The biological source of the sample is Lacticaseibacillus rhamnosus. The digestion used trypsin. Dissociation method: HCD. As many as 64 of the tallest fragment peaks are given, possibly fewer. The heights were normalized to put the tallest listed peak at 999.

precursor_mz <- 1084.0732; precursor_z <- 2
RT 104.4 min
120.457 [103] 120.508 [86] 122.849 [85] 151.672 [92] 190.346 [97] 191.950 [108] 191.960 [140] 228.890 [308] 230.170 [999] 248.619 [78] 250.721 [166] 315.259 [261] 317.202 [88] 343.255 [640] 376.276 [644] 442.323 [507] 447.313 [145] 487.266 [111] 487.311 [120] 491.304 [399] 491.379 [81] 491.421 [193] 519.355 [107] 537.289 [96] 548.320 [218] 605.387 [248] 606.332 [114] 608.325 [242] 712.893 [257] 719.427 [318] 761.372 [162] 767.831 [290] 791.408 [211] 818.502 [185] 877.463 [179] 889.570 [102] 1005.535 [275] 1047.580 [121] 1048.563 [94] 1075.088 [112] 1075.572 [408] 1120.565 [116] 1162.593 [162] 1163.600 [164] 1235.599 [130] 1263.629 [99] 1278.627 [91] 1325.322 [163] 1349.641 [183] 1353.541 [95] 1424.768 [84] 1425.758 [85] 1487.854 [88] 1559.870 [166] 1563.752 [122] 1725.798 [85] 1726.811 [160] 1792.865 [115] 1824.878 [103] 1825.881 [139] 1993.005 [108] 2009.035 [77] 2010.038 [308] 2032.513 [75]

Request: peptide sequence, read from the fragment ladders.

The neutral mass is 2166.132 Da for the 2+ precursor at m/z 1084.0732.

y ladder, starting at 19.018 for water plus a proton, read from the C-terminus:
y1 376.276: +357.258 = K(+229.16)
y2 491.304: +115.028 = D
y3 606.332: +115.028 = D
y5 791.408: +185.076 = tentatively A + N, or G + Q, order unknown
y7 1005.535: +214.127 = tentatively L/I + T, order unknown
y8 1120.565: +115.030 = D
y9 1235.599: +115.034 = D
y10 1349.641: +114.042 = N
y ion 1725.798: +376.157 = a gap that this step does not resolve
y ion 1824.878: +99.080 = V
What remains between the final y ion and the whole peptide (MH+)? 342.26 = L/I with the terminal +229.16

b ladder as read from the N-terminus, with a proton (1.007) as the base:
b1 343.255: +342.248 = L/I with the terminal +229.16
b2 442.323: +99.068 = V
b3 605.387: +163.064 = Y
b4 719.427: +114.040 = N
b5 818.502: +99.075 = V
b7 1047.580: +229.078 = tentatively D + N, order unknown
b8 1162.593: +115.013 = D
b9 1263.629: +101.036 = T

Given the precursor mass, the b ion at 1263.629 and the y ion at 791.408 break bonds that are 113.11 apart: L/I

Combined: [TMT6plex]-LVYNVNDDTL[185.076 Da]DDK[TMT6plex]. These steps give only the mass of each gap. Each L may be isoleucine.

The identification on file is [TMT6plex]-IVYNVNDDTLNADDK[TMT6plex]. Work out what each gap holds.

- NA: calculated 185.080, observed 185.076
Its calculated mass is 2166.121 Da, and the precursor gives 2166.132.

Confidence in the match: 99%
Peak annotations:
ion	m/z
intact tag	230.170
y1	376.276
b1	343.255
b2	442.323
parent-NH3(2+)	1075.572
y2	491.304
b4	719.427
y7	1005.535
a1	315.259
b3	605.387
y5	791.408
b5	818.502
y10	1349.641
b8 M+1	1163.600
b8	1162.593
y13 M+1	1726.811
y14 M+1	1825.881
y9	1235.599
b7	1047.580
y8	1120.565
y3	606.332
y14	1824.878
b9	1263.629
y13	1725.798